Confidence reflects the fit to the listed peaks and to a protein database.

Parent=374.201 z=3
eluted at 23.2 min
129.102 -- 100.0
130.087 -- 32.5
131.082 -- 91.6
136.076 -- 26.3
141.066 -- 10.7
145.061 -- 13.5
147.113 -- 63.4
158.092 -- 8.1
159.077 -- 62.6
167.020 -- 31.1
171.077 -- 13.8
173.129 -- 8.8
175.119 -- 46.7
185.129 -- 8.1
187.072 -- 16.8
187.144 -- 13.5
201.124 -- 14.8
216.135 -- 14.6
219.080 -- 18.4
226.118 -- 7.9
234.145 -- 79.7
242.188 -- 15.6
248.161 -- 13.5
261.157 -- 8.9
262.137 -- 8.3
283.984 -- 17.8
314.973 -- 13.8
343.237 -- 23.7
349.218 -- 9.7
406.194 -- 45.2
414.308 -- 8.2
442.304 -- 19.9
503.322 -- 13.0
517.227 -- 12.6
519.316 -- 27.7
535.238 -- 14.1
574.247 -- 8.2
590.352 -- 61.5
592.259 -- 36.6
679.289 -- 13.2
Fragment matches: y1-H2O+ at 129.102 | y1-NH3+ at 130.087 | y1+ at 147.113 | y2-H2O+ at 216.135 | y2+ at 234.145 | b2+ at 242.188 | b3+ at 343.237 | y4+ at 406.194 | a4+ at 414.308 | b4+ at 442.304 | y5-H2O+ at 517.227 | y5+ at 535.238 | y6-H2O+ at 574.247 | y6+ at 592.259 | y7+ at 679.289
Top candidate: KLTVSGEGDSK
Posterior probability: 99%
Modifications: none
Formula: C46H81N13O19
Share of listed intensity explained: 46%
Cleavages seen: 8 of 10
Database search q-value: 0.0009
Protein match: Endoplasmic reticulum transmembrane protein (101735495, A0A8R2ANS9)
Location: 211-221
Protein's organism: Bombyx mori
Measured neutral mass: 1119.581 Da

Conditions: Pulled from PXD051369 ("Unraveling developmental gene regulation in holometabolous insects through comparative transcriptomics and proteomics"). The biological source of the sample is Bombyx mori. The sample: material: whole animal; time: pupa, day 3 post-pupation; stage: pupa. The digestion used trypsin. Instrument used: Orbitrap Exploris 480. Fragmentation used: HCD.